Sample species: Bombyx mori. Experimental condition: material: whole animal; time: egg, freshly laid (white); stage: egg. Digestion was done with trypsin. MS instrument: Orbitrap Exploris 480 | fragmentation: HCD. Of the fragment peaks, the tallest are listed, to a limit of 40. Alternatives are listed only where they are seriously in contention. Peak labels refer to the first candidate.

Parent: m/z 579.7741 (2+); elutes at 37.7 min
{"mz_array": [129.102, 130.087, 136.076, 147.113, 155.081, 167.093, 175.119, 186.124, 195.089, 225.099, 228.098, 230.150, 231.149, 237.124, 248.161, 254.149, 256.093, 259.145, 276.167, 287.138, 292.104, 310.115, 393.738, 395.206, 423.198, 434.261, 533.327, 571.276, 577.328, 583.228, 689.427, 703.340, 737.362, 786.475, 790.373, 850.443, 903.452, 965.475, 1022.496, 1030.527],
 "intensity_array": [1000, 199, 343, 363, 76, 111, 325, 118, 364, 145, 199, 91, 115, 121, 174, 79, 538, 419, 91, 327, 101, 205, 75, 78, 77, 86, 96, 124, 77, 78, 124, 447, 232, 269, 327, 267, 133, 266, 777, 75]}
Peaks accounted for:
175.119 y1 +R
276.167 y2 +T
703.340 y6
790.373 y7 +S
903.452 y8 +L
256.093 b2 +(+26.02)-ND
259.145 y2-17
228.098 a2
Call: (+26.02)-NDLSPNSETR
Estimated probability: 80%
Not ruled out: something unlisted - 20%